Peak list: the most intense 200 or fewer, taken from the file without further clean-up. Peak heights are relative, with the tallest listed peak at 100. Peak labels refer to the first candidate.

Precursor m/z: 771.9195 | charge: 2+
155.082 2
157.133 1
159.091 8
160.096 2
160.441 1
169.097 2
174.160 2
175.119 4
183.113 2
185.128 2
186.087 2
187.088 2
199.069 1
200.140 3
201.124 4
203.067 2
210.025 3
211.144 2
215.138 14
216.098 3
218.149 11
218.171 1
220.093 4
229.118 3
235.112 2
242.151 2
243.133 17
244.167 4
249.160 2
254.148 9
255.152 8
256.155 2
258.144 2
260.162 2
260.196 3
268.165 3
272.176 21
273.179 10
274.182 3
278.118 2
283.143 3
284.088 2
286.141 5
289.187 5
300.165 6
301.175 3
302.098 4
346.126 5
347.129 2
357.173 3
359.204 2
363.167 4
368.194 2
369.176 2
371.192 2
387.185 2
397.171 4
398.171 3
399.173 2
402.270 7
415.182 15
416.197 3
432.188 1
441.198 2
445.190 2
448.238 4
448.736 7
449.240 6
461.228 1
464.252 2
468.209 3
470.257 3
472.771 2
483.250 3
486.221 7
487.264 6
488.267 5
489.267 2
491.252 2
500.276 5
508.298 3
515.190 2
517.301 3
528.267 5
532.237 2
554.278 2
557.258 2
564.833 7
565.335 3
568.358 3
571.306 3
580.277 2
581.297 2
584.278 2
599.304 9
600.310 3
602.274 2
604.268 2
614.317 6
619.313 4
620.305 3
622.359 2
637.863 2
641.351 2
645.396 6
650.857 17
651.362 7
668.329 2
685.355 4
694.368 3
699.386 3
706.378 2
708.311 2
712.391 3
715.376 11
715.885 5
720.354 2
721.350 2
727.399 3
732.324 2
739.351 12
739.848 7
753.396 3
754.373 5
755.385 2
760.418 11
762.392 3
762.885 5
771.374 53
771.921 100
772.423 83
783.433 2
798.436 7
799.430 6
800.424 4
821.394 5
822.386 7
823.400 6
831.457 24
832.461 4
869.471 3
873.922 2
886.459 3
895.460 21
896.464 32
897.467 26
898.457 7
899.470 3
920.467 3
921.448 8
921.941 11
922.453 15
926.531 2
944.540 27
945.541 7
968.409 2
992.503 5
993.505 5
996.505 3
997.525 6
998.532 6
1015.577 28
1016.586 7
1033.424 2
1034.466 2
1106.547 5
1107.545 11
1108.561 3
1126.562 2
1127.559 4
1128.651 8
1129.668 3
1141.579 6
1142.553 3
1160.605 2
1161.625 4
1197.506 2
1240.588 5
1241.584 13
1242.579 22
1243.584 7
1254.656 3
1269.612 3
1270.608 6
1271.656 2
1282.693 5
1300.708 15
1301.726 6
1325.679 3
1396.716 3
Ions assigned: 157.133 = internal LA-CO, 185.128 = internal LA, 200.140 = y2-H2O, 201.124 = y2-NH3, 215.138 = a2, 218.149 = y2, 229.118 = internal DL, 243.133 = b2, 284.088 = internal EGD-H2O, 286.141 = internal GDL, 289.187 = y3, 302.098 = internal EGD, 371.192 = internal ALAD, 387.185 = a4, 397.171 = b4-H2O, 402.270 = y4, 415.182 = b4, 472.771 = y9(2+), 500.276 = y5-NH3, 508.298 = y10(2+), 517.301 = y5, 528.267 = b5, 564.833 = y11(2+), 565.335 = y11(2+)+i, 571.306 = a6, 581.297 = b6-H2O, 599.304 = b6, 600.310 = b6+i, 619.313 = b12-NH3(2+), 645.396 = y6, 650.857 = y13(2+), 651.362 = y13(2+)+i, 694.368 = b7-H2O, 706.378 = y14-H2O(2+), 712.391 = b7, 715.376 = y14(2+), 760.418 = y7, 771.921 = p(2+), 772.423 = p(2+)+i, 783.433 = b8, 831.457 = y8, 832.461 = y8+i, 898.457 = b9, 926.531 = y9-H2O, 944.540 = y9, 945.541 = y9+i, 1015.577 = y10, 1016.586 = y10+i, 1128.651 = y11, 1141.579 = b11, 1254.656 = b12, 1282.693 = y13-H2O, 1300.708 = y13, 1325.679 = b13, 1396.716 = b14
Proposed sequence: LEGDLALADKDLAAK [secure, 99%]
Modified residues: none
Chemical formula: C67H115N17O24
Monoisotopic mass: 1541.8301 Da
Intensity explained: 45%
Cleavages seen: 13 of 14
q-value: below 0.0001
Order taken from the database: G3-D4

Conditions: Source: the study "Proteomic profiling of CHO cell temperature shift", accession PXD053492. The sample analysed here came from Cricetulus griseus. The sample was digested using trypsin. How were the spectra acquired? On Orbitrap Eclipse, using HCD.